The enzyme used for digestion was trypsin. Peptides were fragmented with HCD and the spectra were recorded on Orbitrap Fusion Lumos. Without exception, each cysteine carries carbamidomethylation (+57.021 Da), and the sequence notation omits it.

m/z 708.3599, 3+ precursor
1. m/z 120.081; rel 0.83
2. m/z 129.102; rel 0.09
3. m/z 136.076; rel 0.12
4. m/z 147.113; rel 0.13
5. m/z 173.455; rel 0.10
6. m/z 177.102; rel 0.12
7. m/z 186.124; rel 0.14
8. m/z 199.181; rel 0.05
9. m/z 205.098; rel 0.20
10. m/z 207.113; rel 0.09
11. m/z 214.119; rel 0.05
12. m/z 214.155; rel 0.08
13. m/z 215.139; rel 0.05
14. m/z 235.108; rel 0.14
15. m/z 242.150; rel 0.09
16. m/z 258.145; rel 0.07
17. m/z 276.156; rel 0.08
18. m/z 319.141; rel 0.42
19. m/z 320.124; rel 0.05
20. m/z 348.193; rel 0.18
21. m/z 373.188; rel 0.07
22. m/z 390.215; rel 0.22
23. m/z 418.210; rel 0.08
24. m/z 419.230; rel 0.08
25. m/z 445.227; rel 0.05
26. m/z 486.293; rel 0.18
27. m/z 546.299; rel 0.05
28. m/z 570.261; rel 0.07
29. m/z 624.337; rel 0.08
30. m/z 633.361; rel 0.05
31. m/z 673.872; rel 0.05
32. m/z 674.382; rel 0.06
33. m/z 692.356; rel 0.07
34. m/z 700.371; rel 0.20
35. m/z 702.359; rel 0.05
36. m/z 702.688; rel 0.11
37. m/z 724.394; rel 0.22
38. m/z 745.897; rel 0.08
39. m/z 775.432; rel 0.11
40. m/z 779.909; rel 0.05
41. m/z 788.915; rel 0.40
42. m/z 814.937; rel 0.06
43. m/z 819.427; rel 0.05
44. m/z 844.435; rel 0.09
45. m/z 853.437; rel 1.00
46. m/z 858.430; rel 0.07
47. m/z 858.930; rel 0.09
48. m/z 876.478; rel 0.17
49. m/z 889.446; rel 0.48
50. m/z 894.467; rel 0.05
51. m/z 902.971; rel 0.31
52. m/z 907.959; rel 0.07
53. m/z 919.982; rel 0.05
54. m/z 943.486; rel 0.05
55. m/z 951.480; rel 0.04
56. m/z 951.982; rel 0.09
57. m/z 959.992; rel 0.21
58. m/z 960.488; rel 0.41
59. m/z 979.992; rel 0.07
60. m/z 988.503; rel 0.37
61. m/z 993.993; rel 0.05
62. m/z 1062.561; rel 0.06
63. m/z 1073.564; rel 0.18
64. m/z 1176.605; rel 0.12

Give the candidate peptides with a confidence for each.
FGNVEETVVTREEFPLEK 0.99

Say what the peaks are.
* 120.08 = immonium F
* 129.10 = y1-H2O
* 147.11 = y1
* 177.10 = a2
* 186.12 = int. NV-CO
* 205.10 = b2
* 214.12 = int. NV
* 258.15 = y2-H2O
* 276.16 = y2
* 319.14 = b3
* 373.19 = y6-NH3++
* 390.22 = a4
* 418.21 = b4
* 486.29 = y4
* 624.34 = y10++
* 633.36 = y5
* 673.87 = y11++
* 702.36 = p-H2O+++
* 702.69 = p-NH3+++
* 724.39 = y12++
* 779.91 = y13-H2O++
* 788.92 = y13++
* 844.44 = y14-H2O++
* 853.44 = y14++
* 902.97 = y15++
* 951.48 = y16-NH3++
* 951.98 = y16-NH3++ isotope
* 959.99 = y16++
* 960.49 = y16++ isotope
* 988.50 = y17++

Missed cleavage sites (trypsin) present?
Yes, 1: after R11.